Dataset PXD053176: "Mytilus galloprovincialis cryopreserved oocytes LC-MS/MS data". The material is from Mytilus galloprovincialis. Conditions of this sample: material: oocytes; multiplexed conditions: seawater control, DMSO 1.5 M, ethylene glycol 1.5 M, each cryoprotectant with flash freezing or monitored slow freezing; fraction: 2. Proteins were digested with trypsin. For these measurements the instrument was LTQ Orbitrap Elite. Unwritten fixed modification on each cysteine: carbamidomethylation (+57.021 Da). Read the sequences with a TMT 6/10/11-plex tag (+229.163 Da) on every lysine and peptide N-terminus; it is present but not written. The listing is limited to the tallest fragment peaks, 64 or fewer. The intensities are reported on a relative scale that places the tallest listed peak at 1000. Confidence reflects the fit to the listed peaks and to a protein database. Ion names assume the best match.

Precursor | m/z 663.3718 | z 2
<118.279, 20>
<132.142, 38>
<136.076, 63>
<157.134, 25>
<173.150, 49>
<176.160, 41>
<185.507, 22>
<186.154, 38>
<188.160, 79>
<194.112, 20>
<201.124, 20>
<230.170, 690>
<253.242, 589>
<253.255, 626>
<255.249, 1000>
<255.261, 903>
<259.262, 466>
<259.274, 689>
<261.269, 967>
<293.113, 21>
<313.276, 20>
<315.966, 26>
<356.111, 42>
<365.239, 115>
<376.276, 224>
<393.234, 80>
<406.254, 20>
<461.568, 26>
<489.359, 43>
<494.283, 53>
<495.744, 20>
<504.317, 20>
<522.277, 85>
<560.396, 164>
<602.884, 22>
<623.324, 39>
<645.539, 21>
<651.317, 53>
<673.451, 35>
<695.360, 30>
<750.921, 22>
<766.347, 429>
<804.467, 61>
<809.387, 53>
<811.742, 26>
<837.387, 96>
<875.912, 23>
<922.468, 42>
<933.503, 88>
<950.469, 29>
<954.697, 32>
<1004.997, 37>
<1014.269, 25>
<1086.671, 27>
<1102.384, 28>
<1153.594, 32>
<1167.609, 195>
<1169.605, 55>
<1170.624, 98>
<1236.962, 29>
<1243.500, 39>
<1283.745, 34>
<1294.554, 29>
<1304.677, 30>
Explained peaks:
136.076: imm(Y)
230.170: intact tag
365.239: a1
376.276: y1
393.234: b1
489.359: y2
494.283: a2
522.277: b2
560.396: y3
623.324: a3
651.317: b3
766.347: b4
804.467: y5
809.387: a5
837.387: b5
922.468: a6
933.503: y6
950.469: b6
Sequence: YEEDALK
Chance of being right: 0.60
Also possible: EYEDALK, probability 0.15; none of these, probability 0.25
The order of two neighbouring residues is in doubt.
Observed mass: 1324.729 Da